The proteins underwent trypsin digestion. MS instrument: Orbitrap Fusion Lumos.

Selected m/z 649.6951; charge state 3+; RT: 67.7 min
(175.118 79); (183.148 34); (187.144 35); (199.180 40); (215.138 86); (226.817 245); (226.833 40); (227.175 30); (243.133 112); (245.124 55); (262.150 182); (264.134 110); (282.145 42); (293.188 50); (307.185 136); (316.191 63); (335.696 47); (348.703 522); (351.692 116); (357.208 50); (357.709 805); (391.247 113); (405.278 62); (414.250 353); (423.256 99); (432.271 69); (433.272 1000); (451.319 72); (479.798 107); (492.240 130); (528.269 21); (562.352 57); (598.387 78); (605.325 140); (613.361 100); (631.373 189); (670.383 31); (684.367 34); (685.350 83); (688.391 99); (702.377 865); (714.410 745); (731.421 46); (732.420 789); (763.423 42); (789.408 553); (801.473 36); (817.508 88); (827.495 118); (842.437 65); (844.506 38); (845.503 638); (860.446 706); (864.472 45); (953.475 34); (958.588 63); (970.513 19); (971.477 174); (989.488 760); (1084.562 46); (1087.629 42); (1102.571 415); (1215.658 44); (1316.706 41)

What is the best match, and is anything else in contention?
(tmtpro)-QPTTIIEASPLTESR - near certain

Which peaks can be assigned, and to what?
b1 433.272 | y6 702.377 | b4 732.420 | y9 989.488 | b4-H2O 714.410 | y8 860.446 | b5 845.503 | y7 789.408 | y10 1102.571 | b3 631.373 | y2 262.150 | y9-H2O 971.477 | y5 605.325 | y4 492.240 | b5-H2O 827.495 | y6++ 351.692 | int IE 243.133 | b3-H2O 613.361 | a5 817.508 | int TI 215.138 | y6-NH3 685.350 | y1 175.118 | y8-H2O 842.437 | b6 958.588 | a1 405.278 | y2-NH3 245.124 | y10-H2O 1084.562 | y11 1215.658 | b7 1087.629 | y12 1316.706 | int II-CO 199.180 | int TI-CO 187.144 | y6-H2O 684.367 | int II 227.175 | int PLTES 528.269